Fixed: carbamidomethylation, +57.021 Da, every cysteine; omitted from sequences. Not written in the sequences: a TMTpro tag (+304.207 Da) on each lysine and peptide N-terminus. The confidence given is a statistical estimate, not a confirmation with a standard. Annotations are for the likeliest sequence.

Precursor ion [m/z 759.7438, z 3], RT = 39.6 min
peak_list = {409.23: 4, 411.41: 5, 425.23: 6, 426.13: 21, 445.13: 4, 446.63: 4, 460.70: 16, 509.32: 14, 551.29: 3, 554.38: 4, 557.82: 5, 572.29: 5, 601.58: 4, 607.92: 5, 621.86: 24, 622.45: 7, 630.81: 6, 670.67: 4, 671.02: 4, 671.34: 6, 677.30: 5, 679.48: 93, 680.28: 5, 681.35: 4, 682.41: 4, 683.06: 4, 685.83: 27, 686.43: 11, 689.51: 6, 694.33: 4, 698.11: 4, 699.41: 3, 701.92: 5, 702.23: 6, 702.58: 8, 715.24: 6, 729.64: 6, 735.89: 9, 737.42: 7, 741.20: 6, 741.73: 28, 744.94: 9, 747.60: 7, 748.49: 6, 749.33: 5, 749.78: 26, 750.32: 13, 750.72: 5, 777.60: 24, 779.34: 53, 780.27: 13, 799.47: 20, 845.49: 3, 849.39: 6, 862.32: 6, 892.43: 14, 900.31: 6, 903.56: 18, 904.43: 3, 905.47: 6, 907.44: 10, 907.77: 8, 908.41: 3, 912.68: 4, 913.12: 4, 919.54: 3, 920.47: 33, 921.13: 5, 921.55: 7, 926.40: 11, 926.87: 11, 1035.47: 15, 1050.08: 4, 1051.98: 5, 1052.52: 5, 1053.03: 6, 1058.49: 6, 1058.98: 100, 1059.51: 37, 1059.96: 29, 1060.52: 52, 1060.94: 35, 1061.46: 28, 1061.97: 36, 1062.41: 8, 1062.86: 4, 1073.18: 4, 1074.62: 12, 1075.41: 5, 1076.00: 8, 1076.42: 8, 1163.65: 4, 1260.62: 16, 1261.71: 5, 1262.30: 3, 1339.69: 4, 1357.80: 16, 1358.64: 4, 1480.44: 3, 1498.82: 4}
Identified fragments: 679.48 y12^2; 779.34 y7; 920.47 b5; 685.83 b9^2; 749.78 b10^2; 621.86 b8^2; 426.13 y4; 460.70 b5^2; 1260.62 y11; 1035.47 y9; 509.32 b6^2 or y9-H2O^2; 780.27 y7 isotope; 926.87 b13^2; 686.43 b3; 907.44 y8; 425.23 b4^2; 630.81 y11^2; 849.39 b4; 1261.71 y11 isotope; 572.29 b2-NH3; 1051.98 b16^2; 1163.65 y10; 1498.82 b10; 554.38 y5
Rank 1: RQPYAPPQQQPQQPGPR
How sure: 99%
Could also be: nothing close
PTMs: only the fixed ones
Chemical formula: C94[13C]7H158N30[15N]2O28
Monoisotopic mass: 2276.2099 Da
Precursor mass error: -0.1 ppm
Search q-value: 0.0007
Neutral mass: 2276.210 Da
Order taken from the database: R1-P3, P11-Q12, P14-P16

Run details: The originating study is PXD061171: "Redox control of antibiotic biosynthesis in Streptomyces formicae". The origin of the sample is Streptomyces formicae. Experimental condition: material: whole-cell biomass; medium: SFM agar; time: 5 days growth. Digestion: trypsin. For these measurements the instrument was Orbitrap Eclipse and fragmentation was done by CID. Fragments were measured at unit resolution, so match them within 0.5 m/z.